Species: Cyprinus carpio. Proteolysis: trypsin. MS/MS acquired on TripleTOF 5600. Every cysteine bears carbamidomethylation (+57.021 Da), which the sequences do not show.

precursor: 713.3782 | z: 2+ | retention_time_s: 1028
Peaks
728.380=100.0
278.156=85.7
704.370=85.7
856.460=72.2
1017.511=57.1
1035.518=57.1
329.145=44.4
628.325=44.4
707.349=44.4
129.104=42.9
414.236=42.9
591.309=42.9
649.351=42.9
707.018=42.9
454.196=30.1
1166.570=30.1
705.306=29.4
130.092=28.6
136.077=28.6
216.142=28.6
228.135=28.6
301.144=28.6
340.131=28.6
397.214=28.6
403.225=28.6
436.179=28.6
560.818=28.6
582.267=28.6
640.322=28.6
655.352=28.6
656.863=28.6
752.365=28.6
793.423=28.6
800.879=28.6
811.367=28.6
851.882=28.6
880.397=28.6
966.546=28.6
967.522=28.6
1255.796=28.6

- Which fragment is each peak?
  y2 +MK = 278.16 | y5 +AEL = 591.31 | y6 +H = 728.38 | y7 +K = 856.46 | y11++ = 628.33 | b3 +IGG = 228.14 | b10 = 1035.52 | b12++ +LM = 640.32 | y1-H2O = 129.10 | y8-NH3 = 967.52 | b10-H2O = 1017.51 | precursor-H2O++ = 704.37 | internal-GGDV = 329.15

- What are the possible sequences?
  IGGDVQKHAELMK (0.98)

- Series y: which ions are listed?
  y2, y5, y6, y7 and y11.